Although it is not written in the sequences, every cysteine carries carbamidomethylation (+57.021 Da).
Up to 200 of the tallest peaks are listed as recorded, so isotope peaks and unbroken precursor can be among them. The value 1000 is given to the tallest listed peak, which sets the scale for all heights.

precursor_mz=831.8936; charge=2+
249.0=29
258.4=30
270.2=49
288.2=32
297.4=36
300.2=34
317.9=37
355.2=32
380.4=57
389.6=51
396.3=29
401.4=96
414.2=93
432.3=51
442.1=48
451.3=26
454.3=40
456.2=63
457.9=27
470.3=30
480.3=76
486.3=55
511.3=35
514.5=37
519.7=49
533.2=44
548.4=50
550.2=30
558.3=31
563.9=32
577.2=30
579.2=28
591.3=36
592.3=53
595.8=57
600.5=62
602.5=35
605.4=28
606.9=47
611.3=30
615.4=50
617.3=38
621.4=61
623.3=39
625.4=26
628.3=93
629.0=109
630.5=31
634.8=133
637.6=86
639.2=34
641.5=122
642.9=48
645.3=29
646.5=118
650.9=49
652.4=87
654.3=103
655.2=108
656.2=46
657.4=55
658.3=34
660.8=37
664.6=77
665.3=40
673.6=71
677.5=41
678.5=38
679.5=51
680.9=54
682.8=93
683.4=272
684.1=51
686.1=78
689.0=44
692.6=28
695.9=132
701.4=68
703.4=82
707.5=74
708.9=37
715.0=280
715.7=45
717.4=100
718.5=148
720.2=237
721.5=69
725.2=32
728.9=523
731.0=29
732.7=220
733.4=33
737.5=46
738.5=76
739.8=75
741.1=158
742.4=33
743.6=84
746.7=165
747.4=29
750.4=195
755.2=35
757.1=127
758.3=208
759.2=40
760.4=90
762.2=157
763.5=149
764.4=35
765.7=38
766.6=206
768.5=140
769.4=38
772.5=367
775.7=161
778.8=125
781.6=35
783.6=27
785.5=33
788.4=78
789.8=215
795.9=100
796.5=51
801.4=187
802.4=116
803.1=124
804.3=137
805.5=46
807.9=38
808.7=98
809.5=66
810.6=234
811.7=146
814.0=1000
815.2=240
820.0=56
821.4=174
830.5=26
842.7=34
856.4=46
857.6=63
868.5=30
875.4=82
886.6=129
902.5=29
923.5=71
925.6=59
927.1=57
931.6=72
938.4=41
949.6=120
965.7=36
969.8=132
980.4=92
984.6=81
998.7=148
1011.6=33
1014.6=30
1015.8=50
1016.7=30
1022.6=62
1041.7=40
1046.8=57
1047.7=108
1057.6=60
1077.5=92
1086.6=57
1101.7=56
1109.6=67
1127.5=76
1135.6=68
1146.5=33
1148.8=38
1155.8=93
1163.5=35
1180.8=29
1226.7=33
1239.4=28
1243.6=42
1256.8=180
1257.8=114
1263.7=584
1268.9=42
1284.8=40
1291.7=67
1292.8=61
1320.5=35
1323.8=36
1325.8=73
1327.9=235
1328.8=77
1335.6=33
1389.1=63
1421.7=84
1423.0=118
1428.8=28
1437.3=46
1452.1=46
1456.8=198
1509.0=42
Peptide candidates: {"LQEETLQREEAEST": "confident, 99%"}
Precursor error: -1.1 ppm | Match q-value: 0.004 | Observed mass: 1661.773 Da | Specificity: one end was not made by the enzyme
Assigned peaks:
* 728.9 = b12++
* 772.5 = b13++
* 1327.9 = b11
* 1456.8 = b12
* 1256.8 = b10
* 821.4 = y7
* 775.7 = y13++
* 998.7 = b8
* 949.6 = y8
* 1257.8 = b10 isotope
* 1421.7 = y12
* 1328.8 = b11 isotope
* 842.7 = b7

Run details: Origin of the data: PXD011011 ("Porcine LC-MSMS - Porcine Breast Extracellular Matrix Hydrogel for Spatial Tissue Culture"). The sample originates from Sus scrofa domesticus. Conditions of this sample: material: decellularized breast fatty tissue extracellular matrix. Digestion protease: trypsin. Spectrometer: LTQ Orbitrap Elite. Fragment m/z values are accurate only to about 0.5.